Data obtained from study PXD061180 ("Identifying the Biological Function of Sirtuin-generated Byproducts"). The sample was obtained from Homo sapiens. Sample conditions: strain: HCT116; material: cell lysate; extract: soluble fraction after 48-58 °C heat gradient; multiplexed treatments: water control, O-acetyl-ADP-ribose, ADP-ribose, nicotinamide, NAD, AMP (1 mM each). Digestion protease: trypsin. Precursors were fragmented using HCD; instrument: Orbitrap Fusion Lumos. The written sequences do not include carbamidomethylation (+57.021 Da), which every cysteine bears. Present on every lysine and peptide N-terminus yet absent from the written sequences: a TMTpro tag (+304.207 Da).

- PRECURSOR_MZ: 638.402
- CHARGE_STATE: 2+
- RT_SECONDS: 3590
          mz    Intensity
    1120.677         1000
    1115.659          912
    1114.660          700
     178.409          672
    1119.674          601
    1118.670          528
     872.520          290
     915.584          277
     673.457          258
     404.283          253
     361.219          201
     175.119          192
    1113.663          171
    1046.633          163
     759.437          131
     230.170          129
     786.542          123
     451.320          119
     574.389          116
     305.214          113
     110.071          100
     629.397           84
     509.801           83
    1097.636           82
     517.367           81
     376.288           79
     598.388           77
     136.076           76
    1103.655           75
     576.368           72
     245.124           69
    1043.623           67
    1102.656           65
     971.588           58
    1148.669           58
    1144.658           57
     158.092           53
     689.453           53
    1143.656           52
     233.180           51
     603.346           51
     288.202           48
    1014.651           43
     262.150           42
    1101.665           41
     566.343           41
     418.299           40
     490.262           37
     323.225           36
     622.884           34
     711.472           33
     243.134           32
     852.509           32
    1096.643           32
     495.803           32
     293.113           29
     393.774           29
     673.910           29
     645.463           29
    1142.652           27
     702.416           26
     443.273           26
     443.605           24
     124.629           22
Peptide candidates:
#1 VLGVLEVSR, secure, 99%
Modifications: only the fixed ones
Elemental formula: C51[13C]7H103N13[15N]2O16
Calculated mass: 1274.7883 Da
Protein match: Integrin-linked kinase-associated serine/threonine phosphatase 2C (ILKAP, Q9H0C8)
Position in protein: 283-291
Fragment matches: 175.119 = y1, 262.150 = y2, 361.219 = y3, 490.262 = y4, 603.346 = y5, 702.416 = y6, 759.437 = y7, 872.520 = y8, 404.283 = b1, 517.367 = b2, 574.389 = b3, 673.457 = b4, 786.542 = b5, 915.584 = b6, 1014.651 = b7, 158.092 = y1-NH3, 245.124 = y2-NH3, 376.288 = a1, 645.463 = a4, 629.397 = precursor-H2O 2+, 305.214 = tag ion